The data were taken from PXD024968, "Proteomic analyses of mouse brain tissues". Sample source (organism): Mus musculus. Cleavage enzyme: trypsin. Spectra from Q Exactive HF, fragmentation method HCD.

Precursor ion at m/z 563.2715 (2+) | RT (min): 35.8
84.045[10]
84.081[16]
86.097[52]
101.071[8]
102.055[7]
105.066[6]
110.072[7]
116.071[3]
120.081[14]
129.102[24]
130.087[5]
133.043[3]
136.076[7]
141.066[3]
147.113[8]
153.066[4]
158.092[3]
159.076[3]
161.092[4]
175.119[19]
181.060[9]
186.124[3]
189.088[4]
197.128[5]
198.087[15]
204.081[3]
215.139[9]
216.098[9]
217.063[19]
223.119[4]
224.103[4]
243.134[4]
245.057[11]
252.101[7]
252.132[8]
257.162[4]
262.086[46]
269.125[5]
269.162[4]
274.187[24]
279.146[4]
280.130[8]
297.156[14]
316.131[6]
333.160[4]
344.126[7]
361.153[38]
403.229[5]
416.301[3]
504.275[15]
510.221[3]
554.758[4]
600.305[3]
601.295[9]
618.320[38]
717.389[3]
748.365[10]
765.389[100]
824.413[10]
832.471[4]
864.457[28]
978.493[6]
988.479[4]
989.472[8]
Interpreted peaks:
ion	m/z
y1	175.119
y2	274.187
y3	403.229
y4	504.275
y5	618.320
y6	765.389
y7	864.457
y8	978.493
b2	262.086
b3	361.153
y1-NH3	158.092
y2-NH3	257.162
y5-H2O	600.305
y5-NH3	601.295
y6-NH3	748.365
b2-CH4SO	198.087
b2-NH3	245.057
b3-CH4SO	297.156
b3-NH3	344.126
a3	333.160
p-NH3(2+)	554.758
internal NT	216.098
immonium E-H2O	84.045
immonium E	102.055
immonium F	120.081
Candidate sequences:
1. M(+15.99)NVFNTEVR [99%]
PTMs: oxidation on M1
Mass error: +0.0 ppm
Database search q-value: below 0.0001
Protein: Sarcoplasmic/endoplasmic reticulum calcium ATPase 1 (Atp2a1, Q8R429)
Residues: 452-460